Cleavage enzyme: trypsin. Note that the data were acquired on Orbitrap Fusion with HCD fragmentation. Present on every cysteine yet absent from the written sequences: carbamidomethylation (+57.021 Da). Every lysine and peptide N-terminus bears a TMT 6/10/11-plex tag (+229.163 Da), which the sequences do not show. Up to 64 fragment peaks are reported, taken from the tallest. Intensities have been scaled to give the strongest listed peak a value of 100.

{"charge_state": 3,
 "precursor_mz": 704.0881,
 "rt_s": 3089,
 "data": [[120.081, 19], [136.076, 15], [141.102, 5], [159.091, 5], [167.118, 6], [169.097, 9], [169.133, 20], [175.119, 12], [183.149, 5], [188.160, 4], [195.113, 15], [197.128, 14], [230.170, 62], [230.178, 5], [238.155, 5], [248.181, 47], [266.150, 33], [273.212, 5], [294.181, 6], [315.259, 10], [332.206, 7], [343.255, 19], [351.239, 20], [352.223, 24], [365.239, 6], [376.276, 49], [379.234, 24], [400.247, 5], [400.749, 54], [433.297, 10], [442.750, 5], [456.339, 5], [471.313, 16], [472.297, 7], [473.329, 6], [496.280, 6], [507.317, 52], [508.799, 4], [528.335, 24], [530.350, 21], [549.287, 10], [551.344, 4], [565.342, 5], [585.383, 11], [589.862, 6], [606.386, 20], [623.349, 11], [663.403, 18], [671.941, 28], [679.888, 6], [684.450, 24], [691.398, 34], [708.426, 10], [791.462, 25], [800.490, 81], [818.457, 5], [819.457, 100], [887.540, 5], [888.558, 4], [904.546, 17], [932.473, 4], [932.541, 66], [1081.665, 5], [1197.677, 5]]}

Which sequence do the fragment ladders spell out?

For the precursor at m/z 704.0881 in charge state 3+, the neutral mass is 2109.242 Da.

y series | from C-terminus | start H2O + H+ (19.018):
y1 376.276: +357.258 = K(+229.16)
y2 507.317: +131.041 = M
y3 606.386: +99.069 = V
y5 800.490: +194.104 = a mass that would fit P + P
y(n) 1081.665: +281.175 = a stretch of undetermined residues
From the last y ion to the intact peptide (MH+): 1028.58 = a stretch of undetermined residues

b series, read from the N-terminus, starting from a proton (1.007):
b1 343.255: +342.248 = L/I with the terminal +229.16
b2 471.313: +128.058 = Q
b3 528.335: +57.022 = G
b4 691.398: +163.063 = Y
b5 819.457: +128.059 = Q
b6 932.541: +113.084 = L/I
b(n) 1197.677: +265.136 = a gap (could be H + Q, in either order)

b 932.541 plus y 1081.665 differs from the neutral mass plus two protons by 97.05 = P
b 1197.677 plus y 1081.665 differs from the neutral mass plus two protons by 168.08 = a gap (could be A + P, in either order)
b 1197.677 plus y 800.490 differs from the neutral mass plus two protons by 113.09 = L/I

These steps get as far as LQGYQLP(168.08 Da)L(194.104 Da)VMK, leaving the gaps open. Any L could be I.

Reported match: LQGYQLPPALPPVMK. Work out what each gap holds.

The gap of 168.08 is PA, calculated 168.090.
The gap of 194.104 is PP, calculated 194.106.
Peptide mass: 2109.243 Da (calculated).

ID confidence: 99%
Ions assigned: y1 (376.276) | y2 (507.317) | y3 (606.386) | y4++ (352.223) | y5 (800.490) | y5++ (400.749) | y8 (1081.665) | y9++ (589.862) | b1 (343.255) | b2 (471.313) | b3 (528.335) | b4 (691.398) | b5 (819.457) | b6 (932.541) | b9 (1197.677) | a1 (315.259) | a4 (663.403) | a5 (791.462) | a6 (904.546) | internal-PA-CO (141.102) | internal-PP-CO (167.118) | internal-PA (169.097) | internal-PV-CO (169.133) | internal-PP (195.113) | internal-PV (197.128) | internal-PPA (266.150) | internal-PPV (294.181) | internal-LPPA (379.234) | immonium Y (136.076) | cleaved tag (230.170)